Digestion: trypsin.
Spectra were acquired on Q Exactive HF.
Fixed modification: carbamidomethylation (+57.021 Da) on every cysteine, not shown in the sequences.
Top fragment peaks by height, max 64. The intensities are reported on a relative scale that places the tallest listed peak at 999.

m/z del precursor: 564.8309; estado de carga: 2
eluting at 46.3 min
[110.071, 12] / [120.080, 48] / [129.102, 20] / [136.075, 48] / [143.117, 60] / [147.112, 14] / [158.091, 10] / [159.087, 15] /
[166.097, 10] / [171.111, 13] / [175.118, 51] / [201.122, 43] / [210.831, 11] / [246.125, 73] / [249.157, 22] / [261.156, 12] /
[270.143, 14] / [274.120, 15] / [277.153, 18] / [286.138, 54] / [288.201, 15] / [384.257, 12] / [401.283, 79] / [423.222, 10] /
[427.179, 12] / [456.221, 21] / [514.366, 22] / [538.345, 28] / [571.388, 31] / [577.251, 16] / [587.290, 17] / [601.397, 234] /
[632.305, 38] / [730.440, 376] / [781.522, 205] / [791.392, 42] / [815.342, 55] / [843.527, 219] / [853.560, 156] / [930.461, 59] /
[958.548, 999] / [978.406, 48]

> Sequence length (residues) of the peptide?
Length: 10 residues.

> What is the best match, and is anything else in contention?
  AVDLESILIR (0.99)

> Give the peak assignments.
143.117 a2, 158.091 y1-NH3, 171.111 b2, 175.118 y1, 201.122 int SI, 286.138 b3, 288.201 y2, 384.257 y3-NH3, 401.283 y3, 514.366 y4, 601.397 y5, 730.440 y6, 843.527 y7, 958.548 y8

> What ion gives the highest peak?
At m/z 958.548: y8, corresponding to the last 8 residues (DLESILIR), charge 1+.

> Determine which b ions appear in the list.
b2 and b3.

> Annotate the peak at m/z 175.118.
The ion observed at m/z 175.118 is y1. It represents the last residue (R), charge 1+.